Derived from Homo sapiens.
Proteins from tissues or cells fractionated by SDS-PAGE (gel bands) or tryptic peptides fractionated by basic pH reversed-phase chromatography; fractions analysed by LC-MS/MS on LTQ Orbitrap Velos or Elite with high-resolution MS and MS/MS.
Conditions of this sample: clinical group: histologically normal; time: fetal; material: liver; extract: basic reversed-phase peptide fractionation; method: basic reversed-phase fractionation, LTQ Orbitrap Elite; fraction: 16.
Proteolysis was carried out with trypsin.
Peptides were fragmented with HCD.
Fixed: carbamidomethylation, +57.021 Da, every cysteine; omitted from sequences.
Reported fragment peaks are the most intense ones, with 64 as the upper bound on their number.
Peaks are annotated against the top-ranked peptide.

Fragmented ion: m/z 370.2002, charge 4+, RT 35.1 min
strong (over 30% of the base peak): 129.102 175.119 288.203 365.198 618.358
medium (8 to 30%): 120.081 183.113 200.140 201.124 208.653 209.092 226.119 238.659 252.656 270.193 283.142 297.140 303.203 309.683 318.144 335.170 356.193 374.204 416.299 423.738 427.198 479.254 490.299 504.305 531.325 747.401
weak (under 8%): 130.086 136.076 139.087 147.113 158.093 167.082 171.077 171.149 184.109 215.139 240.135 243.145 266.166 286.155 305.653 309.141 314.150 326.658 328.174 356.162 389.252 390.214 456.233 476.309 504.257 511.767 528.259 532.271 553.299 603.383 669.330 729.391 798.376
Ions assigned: y1 at 175.12; y2 at 288.20; y3 at 416.30; y3++ at 208.65; y4 at 531.33; y4++ at 266.17; y5 at 618.36; y5++ at 309.68; y6 at 747.40; y6++ at 374.20; y7++ at 423.74; b2 at 243.15; b3 at 390.21; b4 at 504.26; y1-NH3 at 158.09; y2-H2O at 270.19; y3-NH3++ at 200.14; y6-H2O at 729.39; y6-H2O++ at 365.20; y8-NH3++ at 479.25; b2-NH3 at 226.12; imm F at 120.08
Suggested sequence: NKFNQVESDKLR (confidence 0.98)
Calculated mass: 1476.7685 Da
Error: +2.2 ppm
Share of listed intensity explained: 52%
Backbone bonds with an ion: 10 of 11
From protein: Polypeptide N-acetylgalactosaminyltransferase 2 (GALNT2, Q10471)
Organism: Homo sapiens
Observed mass: 1476.772 Da
Residues the ladder does not order: N1-K2